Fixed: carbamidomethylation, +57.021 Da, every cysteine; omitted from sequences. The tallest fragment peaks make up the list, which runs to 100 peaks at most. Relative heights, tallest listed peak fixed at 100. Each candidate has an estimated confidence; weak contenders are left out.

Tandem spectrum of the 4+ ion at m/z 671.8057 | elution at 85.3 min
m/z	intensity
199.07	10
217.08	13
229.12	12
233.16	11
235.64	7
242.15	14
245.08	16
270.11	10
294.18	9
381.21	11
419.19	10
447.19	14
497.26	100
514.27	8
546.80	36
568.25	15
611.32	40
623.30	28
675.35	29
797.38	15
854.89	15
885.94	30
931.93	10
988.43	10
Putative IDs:
- ESTFLDEGPDDEQEVPPREHTTR: very likely, 90%
Modified residues: none | Molecular formula: C112H170N32O45 | Calculated monoisotopic mass: 2683.1998 Da | Precursor error: -2.3 ppm | Explained intensity: 72% | Backbone bonds with an ion: 9 of 22 | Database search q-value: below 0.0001
Annotated peaks: b2-H2O (199.07), b2 (217.08), int(LD) (229.12), int(DE) (245.08), int(GPD) (270.11), int(VPP) (294.18), b4-H2O (447.19), y8²⁺ (497.26), y4 (514.27), y9²⁺ (546.80), y10²⁺ (611.32), y11²⁺ (675.35), y13²⁺ (797.38), y14²⁺ (854.89), y16²⁺ (931.93)

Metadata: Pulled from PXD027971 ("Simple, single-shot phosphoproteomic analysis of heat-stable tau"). Species in the dataset: Macaca mulatta and Rattus norvegicus. Digestion protease: trypsin. Mass spectrometer: Q Exactive.